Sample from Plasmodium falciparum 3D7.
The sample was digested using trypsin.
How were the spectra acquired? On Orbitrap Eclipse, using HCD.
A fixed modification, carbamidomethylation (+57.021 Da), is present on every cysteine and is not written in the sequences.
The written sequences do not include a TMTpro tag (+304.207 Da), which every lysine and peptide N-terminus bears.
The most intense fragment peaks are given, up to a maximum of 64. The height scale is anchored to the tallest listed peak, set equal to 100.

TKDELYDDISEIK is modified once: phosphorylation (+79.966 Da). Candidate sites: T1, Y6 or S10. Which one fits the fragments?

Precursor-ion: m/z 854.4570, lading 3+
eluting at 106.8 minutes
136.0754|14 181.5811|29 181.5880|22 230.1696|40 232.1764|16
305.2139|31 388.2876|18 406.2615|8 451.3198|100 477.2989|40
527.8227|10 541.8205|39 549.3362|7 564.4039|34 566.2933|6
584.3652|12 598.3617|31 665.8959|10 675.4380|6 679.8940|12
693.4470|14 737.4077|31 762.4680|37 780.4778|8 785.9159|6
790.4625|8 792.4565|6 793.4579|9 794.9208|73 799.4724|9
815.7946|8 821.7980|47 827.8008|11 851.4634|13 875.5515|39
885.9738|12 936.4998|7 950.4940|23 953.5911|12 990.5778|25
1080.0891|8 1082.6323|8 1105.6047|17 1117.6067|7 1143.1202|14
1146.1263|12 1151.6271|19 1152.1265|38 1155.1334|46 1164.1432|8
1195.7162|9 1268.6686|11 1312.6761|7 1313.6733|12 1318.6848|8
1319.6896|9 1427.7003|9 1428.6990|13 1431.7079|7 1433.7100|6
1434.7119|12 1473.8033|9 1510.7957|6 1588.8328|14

The answer is S10, corresponding to TKDELYDDIS[+79.9663]EIK. On the basis of b7^2+ at 737.4077, b8^2+ at 794.9208 and b8 at 1588.8328, the site that fits is S10, not Y6. The ions b3^2+ at 477.2989, b4^2+ at 541.8205 and b8^2+ at 794.9208 fit S10 and not T1.

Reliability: 0.99
Peaks accounted for: 136.0754 = immonium Y, 305.2139 = whole tag, 406.2615 = b1, 451.3198 = y1, 477.2989 = b3^2+, 541.8205 = b4^2+, 564.4039 = y2, 598.3617 = b5^2+, 675.4380 = y3-H2O, 679.8940 = b6^2+, 693.4470 = y3, 737.4077 = b7^2+, 762.4680 = y4-H3PO4, 785.9159 = b8-H2O^2+, 790.4625 = int. KDEL, 794.9208 = b8^2+, 821.7980 = parent-H3PO4^3+, 851.4634 = b9^2+, 875.5515 = y5-H3PO4, 885.9738 = b10-H3PO4^2+, 950.4940 = b11-H3PO4^2+, 953.5911 = b3, 990.5778 = y6-H3PO4, 1082.6323 = b4, 1105.6047 = y7-H3PO4, 1195.7162 = b5, 1268.6686 = y8-H3PO4, 1473.8033 = b7, 1510.7957 = y10-H3PO4, 1588.8328 = b8